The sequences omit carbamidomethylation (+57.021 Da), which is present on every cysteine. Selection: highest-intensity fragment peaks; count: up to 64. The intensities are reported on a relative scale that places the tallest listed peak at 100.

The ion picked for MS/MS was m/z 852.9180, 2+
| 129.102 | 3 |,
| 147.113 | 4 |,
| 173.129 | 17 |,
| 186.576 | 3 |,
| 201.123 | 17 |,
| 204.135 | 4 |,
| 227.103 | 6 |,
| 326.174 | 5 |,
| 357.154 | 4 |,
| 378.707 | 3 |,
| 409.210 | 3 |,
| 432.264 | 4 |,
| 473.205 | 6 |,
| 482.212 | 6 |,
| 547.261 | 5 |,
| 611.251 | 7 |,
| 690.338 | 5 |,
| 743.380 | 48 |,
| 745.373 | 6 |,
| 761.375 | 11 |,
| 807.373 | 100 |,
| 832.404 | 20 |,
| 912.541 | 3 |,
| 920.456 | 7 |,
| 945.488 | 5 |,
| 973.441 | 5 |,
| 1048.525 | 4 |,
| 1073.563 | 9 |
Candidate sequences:
- SLIDNNQIPVEMM[Oxidation]GK (50%)
- SLIDNNQIPVEM[Oxidation]MGK (45%)
Neutral mass: 1703.821 Da
Labelled peaks for the first candidate:
y1-H2O: 129.102
y1: 147.113
a2: 173.129
b2: 201.123
y2: 204.135
int NNQ: 357.154
y4: 482.212
y5: 611.251
y7-CH4SO: 743.380
y7: 807.373
y8: 920.456
y9: 1048.525

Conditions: Species in the dataset: Spodoptera frugiperda and Trichoplusia ni. Experimental condition: strain: High Five; material: cells; extract: tryptic peptides, high pH reversed-phase prefractionated; method: MaxQuant Andromeda peak list, HCD FTMS. The proteins had been digested by trypsin. Multiply charged fragments may be listed at their singly charged m/z, since the data were charge-deconvoluted.